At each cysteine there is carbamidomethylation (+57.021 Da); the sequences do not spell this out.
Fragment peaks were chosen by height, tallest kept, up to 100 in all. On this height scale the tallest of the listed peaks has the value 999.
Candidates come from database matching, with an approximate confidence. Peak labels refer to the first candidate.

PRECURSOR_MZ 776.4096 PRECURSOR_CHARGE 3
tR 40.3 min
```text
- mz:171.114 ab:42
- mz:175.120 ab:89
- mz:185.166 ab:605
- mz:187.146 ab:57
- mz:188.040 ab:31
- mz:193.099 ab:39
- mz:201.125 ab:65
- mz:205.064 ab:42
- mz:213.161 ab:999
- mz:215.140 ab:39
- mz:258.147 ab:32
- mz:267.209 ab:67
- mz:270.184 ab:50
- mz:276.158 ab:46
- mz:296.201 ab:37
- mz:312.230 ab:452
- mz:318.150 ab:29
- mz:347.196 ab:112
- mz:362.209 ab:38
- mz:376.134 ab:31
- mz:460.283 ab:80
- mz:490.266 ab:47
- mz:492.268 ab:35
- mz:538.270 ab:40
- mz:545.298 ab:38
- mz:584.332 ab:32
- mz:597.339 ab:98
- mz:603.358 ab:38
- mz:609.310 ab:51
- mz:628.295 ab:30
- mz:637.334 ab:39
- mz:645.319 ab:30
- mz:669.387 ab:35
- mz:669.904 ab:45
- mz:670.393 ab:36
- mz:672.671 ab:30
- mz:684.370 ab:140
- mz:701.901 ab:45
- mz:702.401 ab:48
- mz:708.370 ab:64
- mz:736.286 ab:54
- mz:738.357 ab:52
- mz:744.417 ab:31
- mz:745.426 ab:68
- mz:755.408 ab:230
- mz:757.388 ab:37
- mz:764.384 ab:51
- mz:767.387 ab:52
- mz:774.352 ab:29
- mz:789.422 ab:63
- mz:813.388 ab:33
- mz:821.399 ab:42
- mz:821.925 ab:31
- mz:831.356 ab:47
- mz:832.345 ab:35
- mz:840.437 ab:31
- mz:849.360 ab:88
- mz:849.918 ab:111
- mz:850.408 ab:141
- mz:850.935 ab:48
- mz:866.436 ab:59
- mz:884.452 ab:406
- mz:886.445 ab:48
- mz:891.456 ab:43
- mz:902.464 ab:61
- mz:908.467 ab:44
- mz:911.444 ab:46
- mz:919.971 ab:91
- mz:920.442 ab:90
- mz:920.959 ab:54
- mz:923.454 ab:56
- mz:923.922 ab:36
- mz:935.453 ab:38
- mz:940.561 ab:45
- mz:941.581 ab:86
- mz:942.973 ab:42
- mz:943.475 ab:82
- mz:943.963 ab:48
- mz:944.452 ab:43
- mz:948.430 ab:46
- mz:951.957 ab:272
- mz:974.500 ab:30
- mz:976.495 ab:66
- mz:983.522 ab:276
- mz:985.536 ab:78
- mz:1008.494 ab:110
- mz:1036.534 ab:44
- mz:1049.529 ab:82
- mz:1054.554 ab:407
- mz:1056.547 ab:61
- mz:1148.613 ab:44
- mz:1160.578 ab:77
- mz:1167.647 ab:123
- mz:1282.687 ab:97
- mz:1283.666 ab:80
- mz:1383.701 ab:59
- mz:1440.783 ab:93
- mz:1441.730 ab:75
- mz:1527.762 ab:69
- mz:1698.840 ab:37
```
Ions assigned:
* 276.158 = y2
* 347.196 = y3
* 460.283 = y4
* 597.339 = y5
* 684.370 = y6
* 755.408 = y7
* 884.452 = y8
* 983.522 = y9
* 492.268 = y9++
* 1054.554 = y10
* 1167.647 = y11
* 584.332 = y11++
* 1282.687 = y12
* 1383.701 = y13
* 1527.762 = y15
* 764.384 = y15++
* 821.399 = y16++
* 1698.840 = y17
* 849.918 = y17++
* 923.454 = y18++
* 951.957 = y19++
* 1008.494 = y20++
* 213.161 = b2
* 312.230 = b3
* 1160.578 = b12
* 258.147 = y2-H2O
* 866.436 = y8-H2O
* 1036.534 = y10-H2O
* 976.495 = y20-CH4SO++
* 1049.529 = y21-NH3++
* 185.166 = a2
* 171.114 = internal-IG
* 205.064 = internal-GM(+15.99)
* 270.184 = internal-VIG
* 318.150 = internal-IGM(+15.99)
* 376.134 = internal-GM(+15.99)GN
Leading candidate: VLVIGM(+15.99)GNSGTDIAVEASHLAEK (prob. 99%)
Mass error: +9.9 ppm
Matched intensity: 62%
Backbone bonds with an ion: 19 of 22
From protein: Flavin-containing monooxygenase 1 (FMO1, Q01740)
Species: Homo sapiens
Precursor neutral mass: 2326.207 Da
Residues whose order the peaks leave open: V1-L2, S9-G10, E22-K23

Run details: The specimen is from Homo sapiens. The protease here was trypsin. Fragment spectra were generated by HCD and measured on Q Exactive HF.